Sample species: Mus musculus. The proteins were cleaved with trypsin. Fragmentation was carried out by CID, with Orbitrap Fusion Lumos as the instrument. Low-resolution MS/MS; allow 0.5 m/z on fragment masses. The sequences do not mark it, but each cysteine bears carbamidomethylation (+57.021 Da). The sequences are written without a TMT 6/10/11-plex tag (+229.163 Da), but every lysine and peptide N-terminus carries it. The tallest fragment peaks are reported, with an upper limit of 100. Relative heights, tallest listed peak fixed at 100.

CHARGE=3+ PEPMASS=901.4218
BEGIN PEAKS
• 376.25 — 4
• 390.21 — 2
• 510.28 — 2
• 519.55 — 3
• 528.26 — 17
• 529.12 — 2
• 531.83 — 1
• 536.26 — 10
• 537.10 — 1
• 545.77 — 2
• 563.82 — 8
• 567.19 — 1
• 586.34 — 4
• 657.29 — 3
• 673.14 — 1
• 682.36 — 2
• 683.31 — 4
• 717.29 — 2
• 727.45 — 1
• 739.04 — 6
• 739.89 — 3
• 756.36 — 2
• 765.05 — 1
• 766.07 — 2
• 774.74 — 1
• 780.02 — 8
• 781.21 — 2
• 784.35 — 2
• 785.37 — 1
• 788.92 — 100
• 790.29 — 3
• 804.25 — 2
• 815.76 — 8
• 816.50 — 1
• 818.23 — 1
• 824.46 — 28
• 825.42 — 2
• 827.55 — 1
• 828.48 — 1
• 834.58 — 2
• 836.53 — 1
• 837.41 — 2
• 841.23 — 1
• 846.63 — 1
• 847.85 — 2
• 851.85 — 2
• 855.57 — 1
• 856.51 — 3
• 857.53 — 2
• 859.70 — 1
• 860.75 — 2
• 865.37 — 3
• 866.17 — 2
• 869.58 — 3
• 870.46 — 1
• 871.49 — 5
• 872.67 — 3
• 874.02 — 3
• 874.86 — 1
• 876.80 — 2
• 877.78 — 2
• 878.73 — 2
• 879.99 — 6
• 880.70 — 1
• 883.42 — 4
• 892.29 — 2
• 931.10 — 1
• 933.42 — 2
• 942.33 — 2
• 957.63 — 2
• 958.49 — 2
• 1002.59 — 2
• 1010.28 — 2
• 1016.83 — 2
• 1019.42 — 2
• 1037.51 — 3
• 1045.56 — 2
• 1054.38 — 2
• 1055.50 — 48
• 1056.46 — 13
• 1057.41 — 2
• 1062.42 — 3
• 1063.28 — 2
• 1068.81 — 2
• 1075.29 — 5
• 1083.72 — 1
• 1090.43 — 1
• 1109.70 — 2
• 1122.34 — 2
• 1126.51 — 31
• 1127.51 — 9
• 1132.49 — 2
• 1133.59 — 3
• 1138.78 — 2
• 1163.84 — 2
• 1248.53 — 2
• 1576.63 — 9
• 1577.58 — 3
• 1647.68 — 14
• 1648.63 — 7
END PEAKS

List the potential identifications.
{"CPVAM[Oxidation]EEADDNVAPSSTFCK": "99%"}

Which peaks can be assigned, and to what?
788.92 -> b12^2+, 1055.50 -> y7, 1126.51 -> y8, 824.46 -> b13^2+, 528.26 -> y7^2+, 1647.68 -> b13, 1056.46 -> y7 M+1, 536.26 -> y2, 1127.51 -> y8 M+1, 1576.63 -> b12, 780.02 -> b12-H2O^2+, 563.82 -> y8^2+, 815.76 -> b13-H2O^2+ or b13-NH3^2+, 1648.63 -> b13 M+1, 871.49 -> y5, 683.31 -> y3, 376.25 -> y1, 586.34 -> b3, 1577.58 -> b12 M+1, 1133.59 -> b8, 872.67 -> y5 M+1, 1062.42 -> b7, 657.29 -> b4, 1037.51 -> y7-H2O, 933.42 -> b6, 1063.28 -> b7 M+1, 1248.53 -> b9, 682.36 -> b10^2+, 537.10 -> y2 M+1

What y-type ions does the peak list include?
y1, y2, y3, y5, y7 and y8.